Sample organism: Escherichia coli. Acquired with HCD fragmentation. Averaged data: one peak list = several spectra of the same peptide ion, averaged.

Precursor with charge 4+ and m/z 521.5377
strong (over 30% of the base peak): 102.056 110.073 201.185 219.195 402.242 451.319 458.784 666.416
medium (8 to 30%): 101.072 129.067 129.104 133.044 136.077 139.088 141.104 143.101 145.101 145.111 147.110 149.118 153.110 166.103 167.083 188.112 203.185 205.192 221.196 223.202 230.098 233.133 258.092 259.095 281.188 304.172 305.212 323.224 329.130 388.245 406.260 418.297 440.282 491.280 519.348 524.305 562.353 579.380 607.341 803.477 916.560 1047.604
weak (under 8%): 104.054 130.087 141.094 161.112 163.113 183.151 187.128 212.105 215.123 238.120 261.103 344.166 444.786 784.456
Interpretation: (+304.21)-TIFHLMPC(+57.02)AEQK(+304.21), firm
Chemical formula: C79[13C]14H151N23[15N]2O24S2
Calculated mass: 2082.1216 Da
Backbone bonds with an ion: 8 of 11
Ion assignments: 451.319 is y1 +K(+304.21), 579.380 is y2 +Q, 406.260 is b1 +(+304.21)-T, 519.348 is b2 +I, 666.416 is b3 +F, 803.477 is b4 +H, 402.242 is b4++, 916.560 is b5 +L, 458.784 is b5++, 1047.604 is b6 +M, 524.305 is b6++, 562.353 is y2-NH3, 230.098 is int(PC(+57.02)-CO), 258.092 is int(PC(+57.02)), 329.130 is int(PC(+57.02)A), 101.072 is imm Q, 102.056 is imm E, 104.054 is imm M, 110.073 is imm H, 133.044 is imm C(cam), 305.212 is whole tag